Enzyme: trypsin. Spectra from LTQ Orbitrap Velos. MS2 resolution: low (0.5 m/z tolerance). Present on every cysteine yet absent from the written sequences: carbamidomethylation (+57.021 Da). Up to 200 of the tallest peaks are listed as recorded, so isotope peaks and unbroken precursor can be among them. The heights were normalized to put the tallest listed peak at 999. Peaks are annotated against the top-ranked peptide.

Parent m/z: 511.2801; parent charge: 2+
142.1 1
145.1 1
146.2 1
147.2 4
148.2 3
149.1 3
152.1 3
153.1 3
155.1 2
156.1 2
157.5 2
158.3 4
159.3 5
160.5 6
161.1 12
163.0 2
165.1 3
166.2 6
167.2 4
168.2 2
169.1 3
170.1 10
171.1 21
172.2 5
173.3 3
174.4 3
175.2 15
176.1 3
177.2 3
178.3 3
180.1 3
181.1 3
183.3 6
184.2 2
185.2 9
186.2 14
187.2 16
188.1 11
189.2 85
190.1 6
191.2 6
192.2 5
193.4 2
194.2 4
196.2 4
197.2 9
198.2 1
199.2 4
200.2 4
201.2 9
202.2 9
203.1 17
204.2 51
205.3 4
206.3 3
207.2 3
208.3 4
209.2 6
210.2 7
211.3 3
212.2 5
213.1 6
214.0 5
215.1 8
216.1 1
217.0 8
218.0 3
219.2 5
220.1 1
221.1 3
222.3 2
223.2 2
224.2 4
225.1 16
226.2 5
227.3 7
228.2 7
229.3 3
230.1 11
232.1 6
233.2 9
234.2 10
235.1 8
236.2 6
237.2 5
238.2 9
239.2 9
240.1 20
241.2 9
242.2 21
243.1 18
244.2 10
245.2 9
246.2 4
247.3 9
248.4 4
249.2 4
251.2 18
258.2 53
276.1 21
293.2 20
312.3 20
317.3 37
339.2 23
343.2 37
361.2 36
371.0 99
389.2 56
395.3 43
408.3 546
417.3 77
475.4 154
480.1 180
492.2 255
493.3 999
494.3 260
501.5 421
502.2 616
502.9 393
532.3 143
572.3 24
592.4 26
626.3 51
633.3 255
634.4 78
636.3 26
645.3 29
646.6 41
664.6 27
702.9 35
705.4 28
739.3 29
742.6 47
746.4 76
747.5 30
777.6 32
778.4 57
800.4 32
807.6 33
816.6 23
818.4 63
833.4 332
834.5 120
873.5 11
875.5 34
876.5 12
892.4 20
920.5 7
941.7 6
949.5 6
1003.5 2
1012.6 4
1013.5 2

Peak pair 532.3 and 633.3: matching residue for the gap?
A difference of 101.0 is observed; it matches threonine (T), residue mass 101.0.

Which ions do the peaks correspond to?
204.2 → y2 +GK
532.3 → y5 +SQL
633.3 → y6 +T
746.4 → y7 +L
833.4 → y8 +S
417.3 → y8^2+
189.2 → b2 +TS
276.1 → b3 +S
389.2 → b4 +L
705.4 → b7 +TSQ
818.4 → b8 +L
875.5 → b9 +G
408.3 → y8-H2O^2+
171.1 → b2-H2O
258.2 → b3-H2O
800.4 → b8-H2O
361.2 → a4
502.2 → precursor-H2O^2+
634.4 → y6 M+1
747.5 → y7 M+1
834.5 → y8 M+1
876.5 → b9 M+1

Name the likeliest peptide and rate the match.
TSSLTSQLGK (99%)

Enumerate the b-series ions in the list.
b2, b3, b4, b7, b8 and b9.

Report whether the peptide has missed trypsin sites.
Zero missed sites.

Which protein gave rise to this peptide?
Polyadenylate-binding protein RBP47B' (RBP47B', Q8VXZ9), residues 416 to 425 (shared; other genes: 2).